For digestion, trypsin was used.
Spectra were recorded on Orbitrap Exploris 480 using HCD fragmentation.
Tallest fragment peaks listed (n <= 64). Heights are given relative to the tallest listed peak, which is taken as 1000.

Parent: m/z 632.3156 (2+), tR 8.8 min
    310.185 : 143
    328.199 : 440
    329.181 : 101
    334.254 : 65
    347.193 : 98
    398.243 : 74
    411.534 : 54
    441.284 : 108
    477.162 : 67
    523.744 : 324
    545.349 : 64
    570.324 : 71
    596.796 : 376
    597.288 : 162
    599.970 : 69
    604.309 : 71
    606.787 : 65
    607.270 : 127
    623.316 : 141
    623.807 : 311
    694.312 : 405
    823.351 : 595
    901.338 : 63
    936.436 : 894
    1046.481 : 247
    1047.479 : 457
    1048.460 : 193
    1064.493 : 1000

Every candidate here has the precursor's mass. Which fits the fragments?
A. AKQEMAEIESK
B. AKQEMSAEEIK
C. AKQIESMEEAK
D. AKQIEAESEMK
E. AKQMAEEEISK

Option: C; peptide: AKQIESMEEAK.

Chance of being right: 99%
Marked peaks: y_3 +EAK 347.193, y_5 +ME 607.270, y_6 +S 694.312, y_7 +E 823.351, y_8 +I 936.436, y_9 +Q 1064.493, y_10 2+ +K 596.796, b_3 +AKQ 328.199, b_4 +I 441.284, b_5 +E 570.324, b_6 2+ +S 329.181, b_9 +MEE 1046.481, b_9 2+ 523.744, b_3-H2O 310.185, precursor-H2O 2+ 623.316, precursor-NH3 2+ 623.807, ESME internal 477.162